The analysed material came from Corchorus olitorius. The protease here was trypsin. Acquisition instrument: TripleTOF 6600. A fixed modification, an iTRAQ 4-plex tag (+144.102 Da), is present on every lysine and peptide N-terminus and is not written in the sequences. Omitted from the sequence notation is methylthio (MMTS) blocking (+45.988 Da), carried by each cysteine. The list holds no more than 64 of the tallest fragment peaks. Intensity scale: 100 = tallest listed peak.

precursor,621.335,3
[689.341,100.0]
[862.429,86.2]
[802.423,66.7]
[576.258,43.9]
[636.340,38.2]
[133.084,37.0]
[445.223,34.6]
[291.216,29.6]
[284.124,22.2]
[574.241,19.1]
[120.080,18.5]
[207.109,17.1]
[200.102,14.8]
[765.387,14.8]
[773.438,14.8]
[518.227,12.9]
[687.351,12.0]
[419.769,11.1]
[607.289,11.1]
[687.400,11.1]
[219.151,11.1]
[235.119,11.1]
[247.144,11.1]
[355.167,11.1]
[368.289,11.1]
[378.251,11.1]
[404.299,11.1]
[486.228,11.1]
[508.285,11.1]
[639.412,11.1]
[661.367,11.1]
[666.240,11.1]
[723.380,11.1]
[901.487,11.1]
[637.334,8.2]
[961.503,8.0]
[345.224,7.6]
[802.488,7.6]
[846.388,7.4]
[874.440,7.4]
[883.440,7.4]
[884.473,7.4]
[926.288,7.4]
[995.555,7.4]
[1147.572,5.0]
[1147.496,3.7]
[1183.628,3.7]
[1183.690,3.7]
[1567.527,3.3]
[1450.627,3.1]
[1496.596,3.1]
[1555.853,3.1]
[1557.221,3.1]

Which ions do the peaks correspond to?
345.224 [y3 +AVR] | 508.285 [y4 +Y] | 636.340 [y6 +GA] | 765.387 [y7 +E] | 862.429 [y8 +P] | 961.503 [y9 +V] | 445.223 [b3 +QGD] | 576.258 [b4 +M] | 689.341 [b5 +L] | 802.423 [b6 +L] | 901.487 [b7 +V] | 884.473 [b7-17] | 284.124 [internal-PEG] | 518.227 [internal-PEGAY]

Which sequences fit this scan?
QGDMLLVVPEGAYAVR
Conf.: 0.99

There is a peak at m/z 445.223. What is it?
At m/z 445.223 the ion is b3, which denotes the first 3 residues (QGD), charge 1+.

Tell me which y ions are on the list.
y3, y4, y6, y7, y8 and y9.